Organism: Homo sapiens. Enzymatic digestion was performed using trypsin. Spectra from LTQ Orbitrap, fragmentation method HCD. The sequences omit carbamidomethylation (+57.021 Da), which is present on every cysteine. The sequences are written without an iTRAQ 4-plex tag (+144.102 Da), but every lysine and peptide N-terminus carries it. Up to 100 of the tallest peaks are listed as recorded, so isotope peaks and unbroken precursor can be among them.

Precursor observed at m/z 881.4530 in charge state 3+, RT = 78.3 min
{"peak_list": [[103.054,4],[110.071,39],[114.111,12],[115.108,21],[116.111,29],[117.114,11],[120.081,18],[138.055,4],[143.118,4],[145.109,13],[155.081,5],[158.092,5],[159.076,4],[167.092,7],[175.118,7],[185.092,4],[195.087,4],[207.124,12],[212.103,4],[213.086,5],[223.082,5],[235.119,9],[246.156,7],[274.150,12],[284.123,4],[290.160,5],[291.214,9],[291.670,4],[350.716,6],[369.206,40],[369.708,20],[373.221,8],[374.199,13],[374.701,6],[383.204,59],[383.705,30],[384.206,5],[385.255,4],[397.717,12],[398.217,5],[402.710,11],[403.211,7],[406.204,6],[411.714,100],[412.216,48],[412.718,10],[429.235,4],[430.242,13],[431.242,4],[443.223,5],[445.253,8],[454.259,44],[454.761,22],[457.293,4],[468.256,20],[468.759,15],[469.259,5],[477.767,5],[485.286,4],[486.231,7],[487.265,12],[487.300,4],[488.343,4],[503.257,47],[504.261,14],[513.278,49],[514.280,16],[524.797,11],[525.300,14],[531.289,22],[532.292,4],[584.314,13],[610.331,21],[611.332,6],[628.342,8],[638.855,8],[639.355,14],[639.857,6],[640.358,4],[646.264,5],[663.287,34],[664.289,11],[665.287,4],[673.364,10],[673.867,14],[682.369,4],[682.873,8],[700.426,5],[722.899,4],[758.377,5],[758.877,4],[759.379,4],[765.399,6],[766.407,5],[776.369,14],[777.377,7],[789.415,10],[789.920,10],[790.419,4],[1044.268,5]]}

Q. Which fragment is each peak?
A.
175.118 → y1
406.204 → y4
503.257 → y5
663.287 → y6
776.369 → y7
274.150 → b1
373.221 → b2
430.242 → b3
531.289 → b4
628.342 → b5
765.399 → b6
383.204 → b6++
411.714 → b7++
468.256 → b8++
524.797 → b9++
638.855 → b11++
682.369 → b12++
789.415 → b14++
158.092 → y1-NH3
486.231 → y5-NH3
646.264 → y6-NH3
513.278 → b4-H2O
610.331 → b5-H2O
374.199 → b6-H2O++
402.710 → b7-H2O++
673.364 → b12-H2O++
722.899 → b13-H2O++
246.156 → a1
155.081 → internal PG
159.076 → internal GT
167.092 → internal HG-CO
195.087 → internal HG
207.124 → internal PH-CO
235.119 → internal PH
429.235 → internal ILDS
110.071 → imm(H)
120.081 → imm(F)
145.109 → tag ion
114.111 → tag reporter
115.108 → tag reporter
116.111 → tag reporter
117.114 → tag reporter
374.701 → b6-H2O++ isotope
383.705 → b6++ isotope
384.206 → b6++ 2nd isotope
403.211 → b7-H2O++ isotope
412.216 → b7++ isotope
412.718 → b7++ 2nd isotope
431.242 → b3 isotope
468.759 → b8++ isotope
469.259 → b8++ 2nd isotope
504.261 → y5 isotope
514.280 → b4-H2O isotope
525.300 → b9++ isotope
532.292 → b4 isotope
611.332 → b5-H2O isotope
664.289 → y6 isotope
665.287 → y6 2nd isotope
673.867 → b12-H2O++ isotope
766.407 → b6 isotope
777.377 → y7 isotope
789.920 → b14++ isotope
790.419 → b14++ 2nd isotope

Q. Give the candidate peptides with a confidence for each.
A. EVGTPHGIILDSVDAAFICPGSSR
Match confidence: 0.99

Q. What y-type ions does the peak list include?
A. y1, y4, y5, y6 and y7.

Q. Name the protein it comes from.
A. Hemopexin (HPX, P02790), residues 348 to 371.

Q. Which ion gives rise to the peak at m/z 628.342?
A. m/z 628.342, ion b5, the first 5 residues (EVGTP), charge 1+.